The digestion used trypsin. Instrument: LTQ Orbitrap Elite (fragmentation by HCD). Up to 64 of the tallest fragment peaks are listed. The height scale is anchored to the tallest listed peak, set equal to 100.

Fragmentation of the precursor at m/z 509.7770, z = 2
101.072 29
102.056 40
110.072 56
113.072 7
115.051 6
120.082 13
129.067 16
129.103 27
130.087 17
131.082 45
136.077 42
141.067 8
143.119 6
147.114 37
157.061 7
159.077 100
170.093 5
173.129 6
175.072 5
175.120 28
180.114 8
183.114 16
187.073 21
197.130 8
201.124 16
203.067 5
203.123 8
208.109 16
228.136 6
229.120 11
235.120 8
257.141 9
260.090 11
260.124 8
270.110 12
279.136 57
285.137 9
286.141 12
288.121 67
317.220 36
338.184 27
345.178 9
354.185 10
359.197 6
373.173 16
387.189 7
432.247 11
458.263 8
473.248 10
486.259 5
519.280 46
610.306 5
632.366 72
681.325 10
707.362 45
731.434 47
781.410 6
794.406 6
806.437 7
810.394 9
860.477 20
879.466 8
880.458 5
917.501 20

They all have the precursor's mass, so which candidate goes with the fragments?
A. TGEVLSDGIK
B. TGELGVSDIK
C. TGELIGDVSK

(A)
Totals of matched b and y ions: 11 for A, 6 for B and 6 for C.

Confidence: near certain, 99%
What each peak is:
147.11  y1+ +K
317.22  y3+ +GI
432.25  y4+ +D
519.28  y5+ +S
632.37  y6+ +L
731.43  y7+ +V
860.48  y8+ +E
917.50  y9+ +G
159.08  b2+ +TG
288.12  b3+ +E
387.19  b4+ +V
129.10  y1-H2O+
130.09  y1-NH3+
141.07  b2-H2O+
270.11  b3-H2O+
131.08  a2+
260.12  a3+
359.20  a4+
173.13  int. LS-CO
175.07  int. SD-CO
183.11  int. LS-H2O
187.07  int. GE
201.12  int. LS
203.07  int. SD
229.12  int. EV
260.09  int. SDG
286.14  int. GEV
373.17  int. LSDG
102.06  imm. E
Looks chimeric with: GASDGGLYVPHSPNR (3+), giving b2+ 129.07, y1+ 175.12, y4+ 473.25, y5+ 610.31, y6+ 707.36, y7+ 806.44